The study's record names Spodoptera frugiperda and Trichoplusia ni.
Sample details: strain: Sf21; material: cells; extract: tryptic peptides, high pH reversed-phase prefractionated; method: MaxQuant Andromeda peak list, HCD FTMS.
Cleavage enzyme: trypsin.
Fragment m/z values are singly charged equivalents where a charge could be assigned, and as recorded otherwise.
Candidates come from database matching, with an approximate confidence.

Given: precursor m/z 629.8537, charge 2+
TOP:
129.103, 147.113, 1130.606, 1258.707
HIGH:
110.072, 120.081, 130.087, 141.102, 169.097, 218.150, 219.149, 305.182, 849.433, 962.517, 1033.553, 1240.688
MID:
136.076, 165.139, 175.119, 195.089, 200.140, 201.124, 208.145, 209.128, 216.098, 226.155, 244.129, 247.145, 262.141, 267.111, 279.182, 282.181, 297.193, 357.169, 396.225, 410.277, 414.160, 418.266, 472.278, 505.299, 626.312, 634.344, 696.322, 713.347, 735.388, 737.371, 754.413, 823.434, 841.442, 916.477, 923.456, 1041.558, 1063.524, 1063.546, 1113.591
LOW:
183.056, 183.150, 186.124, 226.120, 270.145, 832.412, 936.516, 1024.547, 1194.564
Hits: {"KPALNTESISAK": "firm, 99%"}
Bond coverage: 11 of 11
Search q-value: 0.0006
Precursor neutral mass: 1257.693 Da
Residues whose order the peaks leave open: none
Peak identities: 147.113 is y1 | 218.150 is y2 | 305.182 is y3 | 418.266 is y4 | 505.299 is y5 | 634.344 is y6 | 735.388 is y7 | 849.433 is y8 | 962.517 is y9 | 1033.553 is y10 | 1130.606 is y11 | 226.155 is b2 | 297.193 is b3 | 410.277 is b4 | 754.413 is b7 | 841.442 is b8 | 1041.558 is b10 | 129.103 is y1-H2O | 130.087 is y1-NH3 | 200.140 is y2-H2O | 201.124 is y2-NH3 | 832.412 is y8-NH3 | 208.145 is b2-H2O | 209.128 is b2-NH3 | 279.182 is b3-H2O | 823.434 is b8-H2O | 936.516 is b9-H2O | 1258.707 is parent | 141.102 is int PA-CO | 169.097 is int PA | 216.098 is int NT | 282.181 is int PAL | 396.225 is int PALN | 626.312 is int PALNTE